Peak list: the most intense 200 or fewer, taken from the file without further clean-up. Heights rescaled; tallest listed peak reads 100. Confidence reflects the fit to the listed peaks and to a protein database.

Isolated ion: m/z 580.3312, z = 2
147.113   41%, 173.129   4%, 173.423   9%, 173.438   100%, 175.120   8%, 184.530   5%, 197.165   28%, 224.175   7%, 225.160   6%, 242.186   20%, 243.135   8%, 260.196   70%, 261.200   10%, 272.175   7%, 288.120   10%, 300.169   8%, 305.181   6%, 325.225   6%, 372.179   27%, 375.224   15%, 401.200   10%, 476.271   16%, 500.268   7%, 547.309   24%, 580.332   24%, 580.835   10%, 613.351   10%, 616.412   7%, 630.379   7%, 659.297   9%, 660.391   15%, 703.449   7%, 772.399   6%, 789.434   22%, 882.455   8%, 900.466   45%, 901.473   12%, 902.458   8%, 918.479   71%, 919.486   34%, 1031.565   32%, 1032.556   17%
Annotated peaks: 147.113: y1, 224.175: b2-H2O, 225.160: b2-NH3, 242.186: b2, 243.135: IE internal, 260.196: y2, 261.200: y2 M+1, 288.120: ATD internal, 372.179: IEE internal, 375.224: y3, 401.200: IATD internal, 476.271: y4, 500.268: b4, 547.309: y5, 580.332: p(2+), 580.835: p(2+) M+1, 613.351: b5, 660.391: y6, 772.399: y7-NH3, 789.434: y7, 882.455: b8-H2O, 900.466: b8, 901.473: b8 M+1, 918.479: y8, 919.486: y8 M+1, 1031.565: y9
Putative peptide: KIEEIATDLK
ID confidence: firm, 99%
Share of listed intensity explained: 70%
Cleavages seen: 9 of 9
Protein: Probable cell division protein WhiA (whiA, Q180P5)
Protein's organism: Clostridioides difficile
Neutral mass: 1158.648 Da
Stretches of unproven order: none

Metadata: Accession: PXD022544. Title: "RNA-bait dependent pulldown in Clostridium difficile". The sample material stems from Clostridioides difficile 630. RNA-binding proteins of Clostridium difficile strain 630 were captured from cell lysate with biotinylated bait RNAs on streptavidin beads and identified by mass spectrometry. Protein cleavage by trypsin. Acquired on Orbitrap Fusion with HCD.